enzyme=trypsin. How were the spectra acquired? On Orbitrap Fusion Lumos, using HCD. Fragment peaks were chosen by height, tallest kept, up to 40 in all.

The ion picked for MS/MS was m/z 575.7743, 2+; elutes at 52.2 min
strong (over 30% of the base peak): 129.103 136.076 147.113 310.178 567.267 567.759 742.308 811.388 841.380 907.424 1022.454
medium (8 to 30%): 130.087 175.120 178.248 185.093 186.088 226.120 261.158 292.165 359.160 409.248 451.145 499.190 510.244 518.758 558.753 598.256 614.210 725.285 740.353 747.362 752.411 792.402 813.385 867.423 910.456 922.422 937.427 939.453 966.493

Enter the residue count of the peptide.
Length: 9 residues.

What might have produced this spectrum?
KDDGYYVYK
Match probability: 99%
Runners-up: none

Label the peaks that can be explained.
y8+ at 1022.45, y1-H2O+ at 129.10, y2+ at 310.18, b7+ at 841.38, precursor-NH3++ at 567.27, y1+ at 147.11, Imm-Y at 136.08, y7+ at 907.42, b6+ at 742.31, y6+ at 792.40, b2-H2O+ at 226.12, y1-NH3+ at 130.09, y3+ at 409.25, a7+ at 813.39, y2-H2O+ at 292.17, b3+ at 359.16, b6-NH3+ at 725.29

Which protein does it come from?
Glucosidase II subunit alpha (aagr-3, Q20239), residues 447 to 455.

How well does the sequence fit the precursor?
m/z (calc) = 575.7744; error = -0.2 ppm.

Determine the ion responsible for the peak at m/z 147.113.
The ion y1+ gives the peak at m/z 147.113; it corresponds to the last residue (K), charge 1+.

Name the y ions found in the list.
y1, y2, y3, y6, y7 and y8.